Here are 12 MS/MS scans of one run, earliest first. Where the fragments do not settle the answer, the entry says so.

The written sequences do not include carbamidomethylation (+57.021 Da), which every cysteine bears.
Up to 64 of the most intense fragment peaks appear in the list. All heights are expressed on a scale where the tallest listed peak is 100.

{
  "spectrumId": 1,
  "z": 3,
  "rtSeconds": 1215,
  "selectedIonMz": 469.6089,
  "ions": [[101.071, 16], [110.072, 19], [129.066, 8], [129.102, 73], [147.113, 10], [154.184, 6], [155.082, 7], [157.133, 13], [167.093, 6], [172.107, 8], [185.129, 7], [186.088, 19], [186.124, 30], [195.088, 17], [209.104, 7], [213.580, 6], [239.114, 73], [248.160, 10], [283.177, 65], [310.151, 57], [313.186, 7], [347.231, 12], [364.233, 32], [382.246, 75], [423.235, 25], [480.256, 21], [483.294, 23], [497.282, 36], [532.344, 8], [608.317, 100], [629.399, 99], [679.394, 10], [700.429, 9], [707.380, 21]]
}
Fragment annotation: 101.071 -> imm(Q), 110.072 -> imm(H), 129.102 -> y1-H2O, 147.113 -> y1, 155.082 -> internal-PG, 157.133 -> internal-AI-CO, 185.129 -> internal-AI, 186.088 -> internal-GQ, 186.124 -> internal-GK, 209.104 -> internal-HA, 239.114 -> b2, 248.160 -> y2, 283.177 -> internal-PGK, 310.151 -> b3, 347.231 -> y3, 382.246 -> internal-PGKV, 423.235 -> b4, 480.256 -> b5, 483.294 -> internal-PGKVT, 532.344 -> y5, 608.317 -> b6, 629.399 -> y6, 700.429 -> y7, 707.380 -> b7
ID: THAIGQVAPGKVTK
Conf.: very high
Precursor neutral mass: 1405.805 Da
Order not fixed by the main ion series: T1-H2, G10-K11

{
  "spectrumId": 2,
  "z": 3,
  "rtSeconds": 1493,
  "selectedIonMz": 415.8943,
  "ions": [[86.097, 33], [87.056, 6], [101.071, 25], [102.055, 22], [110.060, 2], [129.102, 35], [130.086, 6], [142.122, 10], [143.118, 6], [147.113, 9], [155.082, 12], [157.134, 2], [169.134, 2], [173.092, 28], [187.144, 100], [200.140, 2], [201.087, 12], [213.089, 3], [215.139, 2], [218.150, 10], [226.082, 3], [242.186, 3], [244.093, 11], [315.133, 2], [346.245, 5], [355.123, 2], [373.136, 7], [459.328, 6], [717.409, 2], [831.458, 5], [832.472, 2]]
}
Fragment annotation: 86.097 -> imm(L/I), 87.056 -> imm(N), 102.055 -> imm(E), 129.102 -> y1-H2O, 130.086 -> y1-NH3, 147.113 -> y1, 173.092 -> internal-AE-CO, 187.144 -> a2, 200.140 -> y2-H2O, 201.087 -> internal-AE, 215.139 -> b2, 218.150 -> y2, 226.082 -> internal-EN-H2O, 242.186 -> internal-LK, 244.093 -> internal-EN, 346.245 -> y3, 355.123 -> internal-ENE-H2O, 373.136 -> internal-ENE, 459.328 -> y4, 717.409 -> y6, 831.458 -> y7
ID: TIAENEELKAK
Conf.: very high
Precursor neutral mass: 1244.661 Da
Order not fixed by the main ion series: T1-I2, A3-E4

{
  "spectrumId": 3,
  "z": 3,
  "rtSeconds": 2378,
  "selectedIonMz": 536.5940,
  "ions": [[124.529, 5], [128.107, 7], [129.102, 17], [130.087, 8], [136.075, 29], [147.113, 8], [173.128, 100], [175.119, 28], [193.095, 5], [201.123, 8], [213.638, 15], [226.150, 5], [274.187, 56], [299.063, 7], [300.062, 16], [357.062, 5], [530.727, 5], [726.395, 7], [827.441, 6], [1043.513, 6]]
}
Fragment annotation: 136.075 -> imm(Y), 173.128 -> a2, 175.119 -> y1, 201.123 -> b2, 274.187 -> y2, 726.395 -> y6, 827.441 -> y7, 1043.513 -> y9
ID: TVGSGYSETHSIDVR
Conf.: high
Precursor neutral mass: 1606.760 Da
Order not fixed by the main ion series: T1-V2, G3-Y6, S7-E8, H10-D13

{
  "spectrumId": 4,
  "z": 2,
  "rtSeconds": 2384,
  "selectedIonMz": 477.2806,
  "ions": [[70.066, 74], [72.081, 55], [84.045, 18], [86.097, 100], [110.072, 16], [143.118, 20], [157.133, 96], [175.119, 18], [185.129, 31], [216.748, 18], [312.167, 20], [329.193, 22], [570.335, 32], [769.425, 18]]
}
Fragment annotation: 70.066 -> imm(P), 84.045 -> imm(Q-NH3), 86.097 -> imm(L/I), 157.133 -> a2, 175.119 -> y1, 185.129 -> b2, 312.167 -> y3-NH3, 329.193 -> y3, 570.335 -> y6, 769.425 -> y8
ID: ALAQGLAPGR
Conf.: high
Precursor neutral mass: 952.547 Da
Order not fixed by the main ion series: A1-L2, A3-Q4, G5-A7, P8-G9

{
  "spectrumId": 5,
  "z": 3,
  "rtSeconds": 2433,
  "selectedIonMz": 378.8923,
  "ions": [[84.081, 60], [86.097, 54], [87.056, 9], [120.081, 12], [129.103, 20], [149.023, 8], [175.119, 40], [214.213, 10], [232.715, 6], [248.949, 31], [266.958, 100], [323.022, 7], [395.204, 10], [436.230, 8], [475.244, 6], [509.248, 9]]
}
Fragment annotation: 84.081 -> imm(K-NH3), 86.097 -> imm(L/I), 87.056 -> imm(N), 175.119 -> y1, 395.204 -> y3, 509.248 -> y4
ID: KILISANGYR
Conf.: high
Precursor neutral mass: 1133.655 Da
Order not fixed by the main ion series: K1-A6, G8-Y9

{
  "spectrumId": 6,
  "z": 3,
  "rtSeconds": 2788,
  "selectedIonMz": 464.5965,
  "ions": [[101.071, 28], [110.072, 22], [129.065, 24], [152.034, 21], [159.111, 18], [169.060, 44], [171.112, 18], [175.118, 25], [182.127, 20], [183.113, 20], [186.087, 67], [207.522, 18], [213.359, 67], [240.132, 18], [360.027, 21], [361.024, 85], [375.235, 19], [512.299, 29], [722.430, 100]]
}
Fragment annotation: 101.071 -> imm(Q), 110.072 -> imm(H), 169.060 -> b2-NH3, 171.112 -> internal-VA, 175.118 -> y1, 186.087 -> b2, 375.235 -> y3, 512.299 -> y4, 722.430 -> y6
ID: GQQVASVPIHSLR
Conf.: high
Precursor neutral mass: 1390.768 Da
Order not fixed by the main ion series: G1-Q2, Q3-V7, P8-I9, S11-L12

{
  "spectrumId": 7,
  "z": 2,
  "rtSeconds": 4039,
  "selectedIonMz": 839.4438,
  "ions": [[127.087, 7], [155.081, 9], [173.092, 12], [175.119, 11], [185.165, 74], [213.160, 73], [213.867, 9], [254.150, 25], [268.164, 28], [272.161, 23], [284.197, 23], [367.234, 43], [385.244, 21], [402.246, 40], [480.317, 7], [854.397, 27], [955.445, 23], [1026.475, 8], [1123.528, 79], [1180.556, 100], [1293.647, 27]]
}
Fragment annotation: 127.087 -> internal-GP-CO, 155.081 -> internal-GP, 173.092 -> internal-AT, 175.119 -> y1, 185.165 -> a2, 213.160 -> b2, 254.150 -> internal-VAT-H2O, 268.164 -> internal-LGP, 272.161 -> internal-VAT, 284.197 -> b3, 367.234 -> b4-H2O, 385.244 -> b4, 402.246 -> y3, 480.317 -> b5-H2O, 854.397 -> y7, 955.445 -> y8, 1026.475 -> y9, 1123.528 -> y10, 1180.556 -> y11, 1293.647 -> y12
ID: IVATLGPATSSYDQVR
Conf.: very high
Precursor neutral mass: 1676.873 Da
Order not fixed by the main ion series: I1-V2, S10-D13, Q14-V15

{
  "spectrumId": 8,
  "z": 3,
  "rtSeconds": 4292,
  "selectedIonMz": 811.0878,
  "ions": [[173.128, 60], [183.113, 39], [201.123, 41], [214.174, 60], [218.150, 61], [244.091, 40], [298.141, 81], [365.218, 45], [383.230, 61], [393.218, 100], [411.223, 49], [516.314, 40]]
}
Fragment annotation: 183.113 -> a2, 201.123 -> y2-NH3, 218.150 -> y2, 244.091 -> internal-DQ, 298.141 -> b3, 383.230 -> a4, 393.218 -> b4-H2O, 411.223 -> b4, 516.314 -> y5
ID: [-17.0265]-QVSLLDQDYAKDNKQSVAQVAK
Conf.: low
Precursor neutral mass: 2430.242 Da

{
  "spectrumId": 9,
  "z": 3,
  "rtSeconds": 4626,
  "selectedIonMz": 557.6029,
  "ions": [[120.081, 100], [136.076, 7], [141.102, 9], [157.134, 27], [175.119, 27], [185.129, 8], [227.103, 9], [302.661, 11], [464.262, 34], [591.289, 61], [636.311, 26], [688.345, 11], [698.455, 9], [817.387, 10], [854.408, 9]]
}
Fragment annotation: 120.081 -> imm(F), 175.119 -> y1, 227.103 -> internal-PE, 464.262 -> y4, 591.289 -> b5, 636.311 -> y6, 688.345 -> b6, 817.387 -> b7
ID: RFATDPEAFGDAFAR
Conf.: high
Precursor neutral mass: 1669.787 Da
Order not fixed by the main ion series: R1-D5, A8-F9, G10-D11, A12-A14

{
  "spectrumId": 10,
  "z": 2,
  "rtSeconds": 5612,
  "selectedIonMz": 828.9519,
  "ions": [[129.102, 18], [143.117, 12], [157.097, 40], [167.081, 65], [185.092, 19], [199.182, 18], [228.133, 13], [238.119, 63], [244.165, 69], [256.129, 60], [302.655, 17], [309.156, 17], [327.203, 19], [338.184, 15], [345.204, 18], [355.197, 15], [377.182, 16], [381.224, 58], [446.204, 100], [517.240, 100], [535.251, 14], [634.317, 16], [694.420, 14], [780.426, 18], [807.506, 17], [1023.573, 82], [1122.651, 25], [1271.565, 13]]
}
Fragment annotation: 129.102 -> y1-H2O, 157.097 -> internal-PS-CO, 167.081 -> internal-PS-H2O, 185.092 -> internal-PS, 238.119 -> internal-APS-H2O, 244.165 -> y2, 256.129 -> internal-APS, 338.184 -> internal-TVH, 355.197 -> internal-PSAV, 377.182 -> b4, 381.224 -> y3, 446.204 -> b5-H2O, 517.240 -> b6-H2O, 535.251 -> b6, 634.317 -> b7, 694.420 -> y6, 807.506 -> y7, 1023.573 -> y9, 1122.651 -> y10
ID: [-17.0265]-QPAPSAVSEILTVHPK
Conf.: high
Precursor neutral mass: 1655.889 Da
Order not fixed by the main ion series: Q1-P4, S5-A6, S8-E9, L11-V13, P15-K16

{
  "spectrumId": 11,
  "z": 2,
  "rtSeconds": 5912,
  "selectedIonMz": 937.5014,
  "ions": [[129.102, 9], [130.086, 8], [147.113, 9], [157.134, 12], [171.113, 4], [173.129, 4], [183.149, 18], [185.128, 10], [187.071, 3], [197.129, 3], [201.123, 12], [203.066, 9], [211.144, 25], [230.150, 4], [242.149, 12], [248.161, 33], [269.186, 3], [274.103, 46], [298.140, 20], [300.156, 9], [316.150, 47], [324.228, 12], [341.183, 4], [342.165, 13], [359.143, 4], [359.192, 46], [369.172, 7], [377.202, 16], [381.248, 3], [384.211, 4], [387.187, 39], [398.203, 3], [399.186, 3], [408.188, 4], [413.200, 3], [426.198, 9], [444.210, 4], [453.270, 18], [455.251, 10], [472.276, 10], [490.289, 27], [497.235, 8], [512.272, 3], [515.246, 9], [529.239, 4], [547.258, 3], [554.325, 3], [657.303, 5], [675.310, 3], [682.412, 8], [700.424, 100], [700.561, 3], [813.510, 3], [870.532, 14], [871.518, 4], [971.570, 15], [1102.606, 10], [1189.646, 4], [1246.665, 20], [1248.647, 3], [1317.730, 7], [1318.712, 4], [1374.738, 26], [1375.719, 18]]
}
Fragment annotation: 129.102 -> y1-H2O, 130.086 -> y1-NH3, 147.113 -> y1, 157.134 -> internal-AL-CO, 171.113 -> internal-LG, 173.129 -> a2, 183.149 -> internal-LP-CO, 185.128 -> internal-AL, 187.071 -> internal-DA, 201.123 -> b2, 203.066 -> internal-SD, 211.144 -> internal-LP, 230.150 -> y2-H2O, 242.149 -> internal-ALG, 248.161 -> y2, 274.103 -> internal-SDA, 298.140 -> b3-H2O, 300.156 -> internal-DAL, 316.150 -> b3, 324.228 -> internal-LPI, 359.192 -> y3-H2O, 369.172 -> b4-H2O, 377.202 -> y3, 381.248 -> internal-GLPI, 387.187 -> b4, 453.270 -> internal-PIIE, 472.276 -> y4-H2O, 490.289 -> y4, 682.412 -> y6-H2O, 700.424 -> y6, 813.510 -> y7, 870.532 -> y8, 971.570 -> y9, 1102.606 -> y10, 1189.646 -> y11, 1246.665 -> y12, 1317.730 -> y13, 1374.738 -> y14
ID: LSDALGAGSMTGLPIIETK
Conf.: very high
Precursor neutral mass: 1872.988 Da
Order not fixed by the main ion series: L1-S2, P14-I15

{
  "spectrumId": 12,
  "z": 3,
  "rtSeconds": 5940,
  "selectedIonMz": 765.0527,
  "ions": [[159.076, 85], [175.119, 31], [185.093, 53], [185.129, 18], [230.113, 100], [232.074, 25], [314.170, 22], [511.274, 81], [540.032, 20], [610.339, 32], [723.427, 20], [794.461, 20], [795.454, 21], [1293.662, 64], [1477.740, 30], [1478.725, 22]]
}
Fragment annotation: 159.076 -> b2, 175.119 -> y1, 185.093 -> internal-PS, 185.129 -> internal-AL, 230.113 -> b3, 232.074 -> internal-AC, 314.170 -> internal-ALE, 511.274 -> y5, 610.339 -> y6, 723.427 -> y7, 794.461 -> y8, 1293.662 -> y13, 1477.740 -> y15
ID: SAALEIACPSPEAAMALVGAAHR
Conf.: high
Precursor neutral mass: 2292.136 Da
Order not fixed by the main ion series: S1-A2, L4-C8, P9-S10, P11-M15, G19-H22

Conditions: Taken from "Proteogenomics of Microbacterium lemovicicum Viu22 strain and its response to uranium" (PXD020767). Derived from Microbacterium sp. LEw-1055. Recorded for this sample: strain: Viu22. The digesting enzyme was trypsin. Analysis was carried out on Q Exactive HF.